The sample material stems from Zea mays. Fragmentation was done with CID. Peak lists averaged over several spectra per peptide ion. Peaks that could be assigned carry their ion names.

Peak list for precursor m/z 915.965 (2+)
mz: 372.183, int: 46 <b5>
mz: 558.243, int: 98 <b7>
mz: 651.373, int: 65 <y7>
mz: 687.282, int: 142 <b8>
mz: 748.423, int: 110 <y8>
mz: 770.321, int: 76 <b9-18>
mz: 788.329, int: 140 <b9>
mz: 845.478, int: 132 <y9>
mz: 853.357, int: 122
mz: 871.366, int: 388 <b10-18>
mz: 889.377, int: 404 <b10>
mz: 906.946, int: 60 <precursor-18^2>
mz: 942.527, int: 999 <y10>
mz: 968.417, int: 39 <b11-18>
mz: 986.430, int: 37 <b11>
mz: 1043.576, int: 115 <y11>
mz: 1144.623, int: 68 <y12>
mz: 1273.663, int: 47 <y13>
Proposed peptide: ASAAAGEETTPPPPPAAAPK
Confidence: probable
Molecular formula: C80H127N21O28
Monoisotopic mass: 1829.9159 Da
Matched intensity: 96%
Bonds covered: 8 of 19
Order not shown by the fragments: A1-A5, G6-E7, P14-K20